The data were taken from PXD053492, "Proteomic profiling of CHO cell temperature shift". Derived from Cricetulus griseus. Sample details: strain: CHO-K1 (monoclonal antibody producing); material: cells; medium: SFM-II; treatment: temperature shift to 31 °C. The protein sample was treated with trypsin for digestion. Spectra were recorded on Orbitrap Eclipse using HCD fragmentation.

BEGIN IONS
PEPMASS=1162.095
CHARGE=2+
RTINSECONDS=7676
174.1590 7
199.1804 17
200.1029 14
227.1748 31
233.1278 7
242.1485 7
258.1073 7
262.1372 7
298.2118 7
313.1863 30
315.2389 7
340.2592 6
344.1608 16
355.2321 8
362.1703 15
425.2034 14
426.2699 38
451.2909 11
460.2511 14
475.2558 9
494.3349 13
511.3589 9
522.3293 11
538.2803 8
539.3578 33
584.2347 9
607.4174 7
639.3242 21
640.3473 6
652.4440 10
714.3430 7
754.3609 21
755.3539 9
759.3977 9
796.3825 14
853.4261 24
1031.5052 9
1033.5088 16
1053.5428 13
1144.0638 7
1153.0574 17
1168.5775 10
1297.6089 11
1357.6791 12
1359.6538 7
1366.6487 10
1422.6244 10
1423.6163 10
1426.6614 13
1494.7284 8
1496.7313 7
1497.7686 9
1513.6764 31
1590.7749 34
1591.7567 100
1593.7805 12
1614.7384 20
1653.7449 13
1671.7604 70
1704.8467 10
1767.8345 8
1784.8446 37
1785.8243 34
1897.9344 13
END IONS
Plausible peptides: {"LLAQLLGTSEEDSIVDTLYDK": "very high, 99%"}
Modifications: none | Molecular formula: C102H167N23O38 | Monoisotopic mass: 2322.1842 Da | Intensity explained: 54% | Bond coverage: 18 of 20 | Protein's organism: Cricetulus griseus | Neutral mass: 2322.175 Da | Residues the ladder does not order: D20-K21
Fragment matches:
mz,ion
262.1372,y2
425.2034,y3
538.2803,y4
639.3242,y5
754.3609,y6
853.4261,y7
1053.5428,y9
1168.5775,y10
1297.6089,y11
1426.6614,y12
1513.6764,y13
1614.7384,y14
1671.7604,y15
1784.8446,y16
1897.9344,y17
227.1748,b2
298.2118,b3
426.2699,b4
539.3578,b5
652.4440,b6
1357.6791,b13
1653.7449,y15-18
1767.8345,y16-17
522.3293,b5-17
199.1804,a2
511.3589,a5
200.1029,AQ internal
242.1485,QL internal
313.1863,LAQ internal
355.2321,QLL internal